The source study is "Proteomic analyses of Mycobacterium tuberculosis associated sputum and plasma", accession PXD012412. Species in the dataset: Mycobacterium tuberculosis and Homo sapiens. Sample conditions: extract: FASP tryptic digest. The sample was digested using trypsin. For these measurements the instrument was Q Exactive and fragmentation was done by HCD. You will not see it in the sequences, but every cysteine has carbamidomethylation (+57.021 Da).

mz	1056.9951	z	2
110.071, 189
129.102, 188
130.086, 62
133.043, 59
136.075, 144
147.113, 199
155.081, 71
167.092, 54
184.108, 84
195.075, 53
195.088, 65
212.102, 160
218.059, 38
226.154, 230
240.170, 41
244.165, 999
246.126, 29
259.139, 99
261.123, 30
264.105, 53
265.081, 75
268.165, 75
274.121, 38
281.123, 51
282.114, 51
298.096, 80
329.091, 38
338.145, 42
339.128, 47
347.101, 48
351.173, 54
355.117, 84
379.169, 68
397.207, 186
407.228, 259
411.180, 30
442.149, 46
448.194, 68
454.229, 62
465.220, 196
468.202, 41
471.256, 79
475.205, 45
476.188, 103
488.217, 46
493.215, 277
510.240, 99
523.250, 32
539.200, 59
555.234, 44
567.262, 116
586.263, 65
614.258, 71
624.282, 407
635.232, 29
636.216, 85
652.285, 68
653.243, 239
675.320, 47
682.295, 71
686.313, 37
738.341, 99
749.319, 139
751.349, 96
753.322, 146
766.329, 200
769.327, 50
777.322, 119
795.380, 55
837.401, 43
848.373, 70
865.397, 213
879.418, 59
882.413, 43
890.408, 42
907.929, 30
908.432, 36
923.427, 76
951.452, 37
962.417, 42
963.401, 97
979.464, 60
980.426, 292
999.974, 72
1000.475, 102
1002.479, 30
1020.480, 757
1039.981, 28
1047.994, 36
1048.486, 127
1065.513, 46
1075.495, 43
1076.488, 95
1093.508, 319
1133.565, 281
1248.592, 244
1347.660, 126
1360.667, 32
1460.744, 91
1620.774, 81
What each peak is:
- 147.113: y1
- 244.165: y2
- 407.228: y3
- 567.262: y4
- 624.282: y5
- 753.322: y6
- 923.427: y8
- 1020.480: y9
- 1133.565: y10
- 1248.592: y11
- 1347.660: y12
- 1460.744: y13
- 1620.774: y14
- 879.418: y15^2
- 907.929: y16^2
- 951.452: y17^2
- 999.974: y18^2
- 212.102: b2
- 493.215: b5
- 653.243: b6
- 766.329: b7
- 865.397: b8
- 980.426: b9
- 1093.508: b10
- 1360.667: b13
- 129.102: y1-18
- 130.086: y1-17
- 226.154: y2-18
- 1002.479: y9-18
- 195.075: b2-17
- 281.123: b3-18
- 338.145: b4-18
- 339.128: b4-17
- 475.205: b5-18
- 476.188: b5-17
- 635.232: b6-18
- 636.216: b6-17
- 848.373: b8-17
- 962.417: b9-18
- 963.401: b9-17
- 1075.495: b10-18
- 1076.488: b10-17
- 184.108: a2
- 465.220: a5
- 837.401: a8
- 1065.513: a10
- 1047.994: p-18^2
- 1048.486: p-17^2
- 155.081: int(PG)
- 167.092: int(GH-28)
- 195.088: int(GH)
- 218.059: int(GC)
- 246.126: int(CL-28)
- 261.123: int(YP)
- 268.165: int(LPG)
- 274.121: int(CL)
- 298.096: int(HC)
- 329.091: int(EGC-18)
- 347.101: int(EGC)
- 355.117: int(GHC)
- 379.169: int(PSGH)
- 397.207: int(PGLE)
- 411.180: int(HCL)
- 442.149: int(SGHC)
- 454.229: int(PGLEG)
- 468.202: int(GHCL)
- 488.217: int(CLVD)
- 539.200: int(PSGHC)
- 614.258: int(PGLEGC)
- 652.285: int(PSGHCL)
- 110.071: Imm-H
- 133.043: Imm-C(cam)
- 136.075: Imm-Y
- 908.432: y16^2+i
- 1000.475: y18^2+i
Rank 1: NPSGHCLVDLPGLEGCYPK
Assignment confidence: very strong
Chemical formula: C91H141N25O29S2; Precursor error: -0.6 ppm; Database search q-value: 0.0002; From protein: Mucin-5B (MUC5B, Q9HC84); Observed mass: 2111.976 Da; Order taken from the database: G12-L13